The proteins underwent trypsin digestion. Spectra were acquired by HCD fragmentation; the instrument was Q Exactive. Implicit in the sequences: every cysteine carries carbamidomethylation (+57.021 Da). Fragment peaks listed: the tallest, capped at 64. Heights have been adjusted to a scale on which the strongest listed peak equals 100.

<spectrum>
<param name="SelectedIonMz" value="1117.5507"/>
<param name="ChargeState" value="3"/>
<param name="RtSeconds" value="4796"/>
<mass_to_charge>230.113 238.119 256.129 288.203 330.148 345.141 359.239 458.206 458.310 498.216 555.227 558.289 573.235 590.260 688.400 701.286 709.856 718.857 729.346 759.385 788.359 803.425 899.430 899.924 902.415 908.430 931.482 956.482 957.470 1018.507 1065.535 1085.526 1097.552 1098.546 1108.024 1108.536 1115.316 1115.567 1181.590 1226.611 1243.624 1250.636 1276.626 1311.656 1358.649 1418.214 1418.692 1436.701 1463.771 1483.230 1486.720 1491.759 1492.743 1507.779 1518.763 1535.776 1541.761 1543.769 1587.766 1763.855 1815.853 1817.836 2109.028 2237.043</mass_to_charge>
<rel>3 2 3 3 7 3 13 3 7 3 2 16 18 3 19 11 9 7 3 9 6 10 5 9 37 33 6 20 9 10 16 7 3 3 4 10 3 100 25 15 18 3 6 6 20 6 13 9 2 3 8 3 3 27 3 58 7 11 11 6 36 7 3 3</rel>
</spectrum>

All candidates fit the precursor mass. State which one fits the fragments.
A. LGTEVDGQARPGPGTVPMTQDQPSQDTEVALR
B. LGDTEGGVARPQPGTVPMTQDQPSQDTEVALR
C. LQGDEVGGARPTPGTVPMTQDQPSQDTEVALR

Choice B (LGDTEGGVARPQPGTVPMTQDQPSQDTEVALR). Matched b and y ions: 21 for A, 25 for B and 21 for C.

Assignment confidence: confident
Fragment matches:
288.203: y2
359.239: y3
458.310: y4
688.400: y6
803.425: y7
931.482: y8
1018.507: y9
1115.567: y10
558.289: y10 2+
1243.624: y11
1358.649: y12
1486.720: y13
1587.766: y14
1815.853: y16
908.430: y16 2+
1085.526: y20 2+
1311.656: y24 2+
1418.214: y27 2+
729.346: b8
956.482: b10
1181.590: b12
1436.701: b15
718.857: b15 2+
1535.776: b16
1763.855: b18
1097.552: y10-H2O
1098.546: y10-NH3
1226.611: y11-NH3
899.430: y16-H2O 2+
899.924: y16-NH3 2+
498.216: b5-H2O
1418.692: b15-H2O
709.856: b15-H2O 2+
1518.763: b16-NH3
759.385: b16-H2O 2+
1507.779: a16
230.113: internal TQ
238.119: internal PGT-H2O
256.129: internal PGT
330.148: internal PMT
345.141: internal TQD
458.206: internal PMTQ
573.235: internal PMTQD